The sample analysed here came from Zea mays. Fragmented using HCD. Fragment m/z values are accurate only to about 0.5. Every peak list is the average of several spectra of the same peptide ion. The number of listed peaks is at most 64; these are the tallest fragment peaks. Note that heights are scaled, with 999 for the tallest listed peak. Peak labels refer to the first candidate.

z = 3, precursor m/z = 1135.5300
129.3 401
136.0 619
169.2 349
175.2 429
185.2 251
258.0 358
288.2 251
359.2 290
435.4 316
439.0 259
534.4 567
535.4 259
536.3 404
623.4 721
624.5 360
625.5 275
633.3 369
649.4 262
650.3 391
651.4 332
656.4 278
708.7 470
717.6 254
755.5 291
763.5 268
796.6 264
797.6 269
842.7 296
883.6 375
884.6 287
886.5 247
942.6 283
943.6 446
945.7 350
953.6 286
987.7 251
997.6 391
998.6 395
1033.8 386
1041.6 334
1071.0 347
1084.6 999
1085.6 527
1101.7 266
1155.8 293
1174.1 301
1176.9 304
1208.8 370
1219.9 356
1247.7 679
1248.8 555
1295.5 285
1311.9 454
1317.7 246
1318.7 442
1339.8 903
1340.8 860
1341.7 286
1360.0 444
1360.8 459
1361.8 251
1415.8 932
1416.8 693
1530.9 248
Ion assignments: y1 (175.2), y2 (288.2), y3 (435.4), y4 (534.4), y5 (649.4), y6 (796.6), y7 (883.6), y8 (997.6), y9 (1084.6), y10 (1247.7), y11 (1318.7), y12 (1415.8), y12²⁺ (708.7), y13 (1530.9), y17²⁺ (1033.8), y24³⁺ (987.7), b7 (797.6), b10 (1208.8), b11 (1339.8), immonium Y (136.0), y4+i (535.4), y9+i (1085.6), y10+i (1248.8), b11+i (1340.8), y12+i (1416.8)
ID: YPLAVRPFYTMPC[+57.0215]YDN[+0.9840]PAYSNSFDVFIR, probability 70%; or YPLAVRPFYTMPC[+57.0215]YDNPAYSN[+0.9840]SFDVFIR, probability 30%
The peaks do not settle the modification site.